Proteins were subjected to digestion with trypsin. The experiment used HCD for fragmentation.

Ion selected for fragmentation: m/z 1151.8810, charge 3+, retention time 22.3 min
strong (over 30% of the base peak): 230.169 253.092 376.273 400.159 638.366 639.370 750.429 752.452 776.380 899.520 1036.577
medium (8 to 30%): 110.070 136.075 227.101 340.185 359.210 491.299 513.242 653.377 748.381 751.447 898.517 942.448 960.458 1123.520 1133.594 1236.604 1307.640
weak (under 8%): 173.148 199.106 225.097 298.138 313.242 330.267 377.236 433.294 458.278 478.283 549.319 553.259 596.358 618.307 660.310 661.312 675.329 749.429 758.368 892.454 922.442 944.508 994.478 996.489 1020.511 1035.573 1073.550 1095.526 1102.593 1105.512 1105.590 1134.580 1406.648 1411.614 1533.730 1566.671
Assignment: (tmt)-EVC(cam)GTPSYLAPEIIQC(cam)SMDEGHPGYGK(tmt) (0.99)
Monoisotopic mass: 3452.6456 Da
Error: -7.1 ppm
Backbone bonds with an ion: 20 of 26
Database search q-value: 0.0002
Measured neutral mass: 3452.621 Da
Stretches of unproven order: P6-S7, P11-E12, I13-Q15, M18-D19, G21-H22
Assigned peaks: 376.273 [y1], 230.169 [cleaved tag], 750.429 [y5], 776.380 [b5], 1307.640 [b10], 1123.520 [b8], 110.070 [immonium H], 1236.604 [b9], 136.075 [immonium Y], 227.101 [PE internal], 960.458 [b7], 340.185 [PEI internal], 748.381 [a5], 942.448 [b7-18], 653.377 [y4], 359.210 [b1], 433.294 [y2], 1095.526 [a8], 675.329 [b4], 618.307 [b3], 758.368 [b5-18], 944.508 [y7], 1073.550 [y8], 458.278 [b2], 660.310 [y10^2], 596.358 [y3], 199.106 [TP internal], 1105.512 [b8-18], 1566.671 [y12], 1406.648 [y11], 298.138 [APE internal], 1533.730 [b12]